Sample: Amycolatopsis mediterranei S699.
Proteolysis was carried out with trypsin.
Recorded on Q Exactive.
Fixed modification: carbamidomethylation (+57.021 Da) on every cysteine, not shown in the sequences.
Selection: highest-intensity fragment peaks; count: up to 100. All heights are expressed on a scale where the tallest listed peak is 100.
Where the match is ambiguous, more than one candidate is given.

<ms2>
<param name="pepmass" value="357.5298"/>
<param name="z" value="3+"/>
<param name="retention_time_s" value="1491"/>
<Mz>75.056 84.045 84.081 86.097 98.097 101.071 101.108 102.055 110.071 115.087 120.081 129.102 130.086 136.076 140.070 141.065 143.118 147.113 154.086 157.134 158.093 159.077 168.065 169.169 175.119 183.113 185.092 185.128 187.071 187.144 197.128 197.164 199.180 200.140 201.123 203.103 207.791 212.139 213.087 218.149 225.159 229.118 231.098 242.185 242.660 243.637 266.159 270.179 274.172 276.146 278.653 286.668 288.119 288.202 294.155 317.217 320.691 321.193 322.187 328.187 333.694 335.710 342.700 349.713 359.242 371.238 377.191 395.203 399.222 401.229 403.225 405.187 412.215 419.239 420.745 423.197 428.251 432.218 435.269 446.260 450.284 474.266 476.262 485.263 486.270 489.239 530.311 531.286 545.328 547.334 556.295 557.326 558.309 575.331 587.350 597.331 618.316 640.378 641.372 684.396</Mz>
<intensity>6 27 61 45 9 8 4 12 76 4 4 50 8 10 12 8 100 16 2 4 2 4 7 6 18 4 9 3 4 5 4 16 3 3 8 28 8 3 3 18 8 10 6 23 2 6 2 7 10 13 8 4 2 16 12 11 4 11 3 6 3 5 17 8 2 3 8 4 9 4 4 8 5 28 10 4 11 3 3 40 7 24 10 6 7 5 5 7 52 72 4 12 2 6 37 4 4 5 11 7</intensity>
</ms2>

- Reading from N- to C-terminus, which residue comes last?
  Residue: lysine (K).

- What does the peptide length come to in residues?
  Peptide length = 9 residues.

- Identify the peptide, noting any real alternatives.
  TEGVHPFRK - 99%

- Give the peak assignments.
  147.11  y_1
450.28  y_3
547.33  y_4
274.17  y_4++
684.40  y_5
342.70  y_5++
420.75  y_7++
485.26  y_8++
231.10  b_2
288.12  b_3
129.10  y_1-H2O
130.09  y_1-NH3
530.31  y_4-NH3
476.26  y_8-H2O++
213.09  b_2-H2O
203.10  a_2
294.16  int. GVH
401.23  int. PFR
423.20  int. EGVH
84.05  E-H2O immonium
84.08  K-NH3 immonium
101.11  K immonium
102.06  E immonium
110.07  H immonium
120.08  F immonium

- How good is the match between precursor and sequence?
  The calculated m/z is 357.5296, so the error is +0.6 ppm.

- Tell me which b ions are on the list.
  b2 and b3.